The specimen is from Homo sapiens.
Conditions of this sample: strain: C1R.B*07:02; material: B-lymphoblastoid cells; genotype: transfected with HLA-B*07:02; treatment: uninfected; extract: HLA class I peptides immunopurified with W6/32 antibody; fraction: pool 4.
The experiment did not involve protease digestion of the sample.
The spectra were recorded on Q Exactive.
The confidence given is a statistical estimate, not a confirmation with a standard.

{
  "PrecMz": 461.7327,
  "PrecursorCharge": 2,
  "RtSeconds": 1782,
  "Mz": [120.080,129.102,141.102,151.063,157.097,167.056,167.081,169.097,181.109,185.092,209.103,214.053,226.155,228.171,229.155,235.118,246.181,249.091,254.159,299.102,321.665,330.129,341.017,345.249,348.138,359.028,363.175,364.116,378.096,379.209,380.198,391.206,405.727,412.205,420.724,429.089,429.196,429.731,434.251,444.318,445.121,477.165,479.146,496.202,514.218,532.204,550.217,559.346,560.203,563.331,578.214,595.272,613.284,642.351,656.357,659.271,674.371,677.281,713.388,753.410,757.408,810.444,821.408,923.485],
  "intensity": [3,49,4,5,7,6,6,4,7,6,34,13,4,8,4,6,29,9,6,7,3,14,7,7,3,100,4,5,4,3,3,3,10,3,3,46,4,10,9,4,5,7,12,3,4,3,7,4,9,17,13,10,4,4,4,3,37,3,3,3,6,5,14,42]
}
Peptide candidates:
1. TM(+15.99)DDVVKV - almost certain, 99%
PTMs: oxidation on M2; Molecular formula: C38H67N9O15S; Error: +3.4 ppm; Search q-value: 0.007; Protein match: Eukaryotic translation initiation factor 2-alpha kinase 3 (EIF2AK3, Q9NZJ5); Precursor neutral mass: 921.451 Da
Fragment ions:
674.371  y6
246.181  y2
821.408  y7
330.129  int. DDV
578.214  b5
479.146  b4
429.731  precursor-CH4SO²⁺
249.091  b2
560.203  b5-H2O
228.171  y2-H2O
345.249  y3
550.217  a5
477.165  int. M(+15.99)DDV
185.092  b2-CH4SO
757.408  y7-CH4SO
364.116  b3
429.196  int. DDVV
559.346  y5
229.155  y2-NH3
444.318  y4
613.284  b6-CH4SO
514.218  b5-CH4SO
378.096  int. M(+15.99)DD
656.357  y6-H2O
677.281  b6
659.271  b6-H2O